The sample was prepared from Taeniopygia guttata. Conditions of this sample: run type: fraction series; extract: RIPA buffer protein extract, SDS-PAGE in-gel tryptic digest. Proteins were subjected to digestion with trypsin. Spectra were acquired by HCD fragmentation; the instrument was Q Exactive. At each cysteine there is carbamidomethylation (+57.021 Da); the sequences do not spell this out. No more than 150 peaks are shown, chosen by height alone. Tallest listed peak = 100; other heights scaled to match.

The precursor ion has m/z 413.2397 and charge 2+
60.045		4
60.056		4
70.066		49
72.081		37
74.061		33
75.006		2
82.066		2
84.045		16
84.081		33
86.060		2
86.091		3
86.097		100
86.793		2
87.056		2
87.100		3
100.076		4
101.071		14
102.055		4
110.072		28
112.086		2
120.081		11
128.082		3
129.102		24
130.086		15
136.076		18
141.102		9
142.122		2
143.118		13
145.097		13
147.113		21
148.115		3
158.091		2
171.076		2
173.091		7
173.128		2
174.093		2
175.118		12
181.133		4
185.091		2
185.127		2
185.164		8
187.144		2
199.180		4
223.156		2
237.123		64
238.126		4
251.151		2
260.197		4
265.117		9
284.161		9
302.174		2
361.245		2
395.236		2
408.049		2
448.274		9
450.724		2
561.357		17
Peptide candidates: {"TYISTLK": 0.99}
Mods: none
Elemental formula: C38H64N8O12
Calculated mass: 824.4644 Da
Share of listed intensity explained: 55%
Bond coverage: 5 of 6
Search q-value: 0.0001
Taxon: Taeniopygia guttata
Neutral mass: 824.465 Da
Residues whose order the peaks leave open: T1-Y2
Ion assignments: 86.10 = immonium L/I, 237.12 = a2, 74.06 = a1, 84.08 = immonium K-NH3, 129.10 = y1-H2O, 147.11 = y1, 136.08 = immonium Y, 561.36 = y5, 130.09 = y1-NH3, 448.27 = y4, 265.12 = b2, 260.20 = y2, 60.05 = immonium S, 238.13 = a2 isotope, 87.10 = immonium L/I isotope, 148.12 = y1 isotope, 361.25 = y3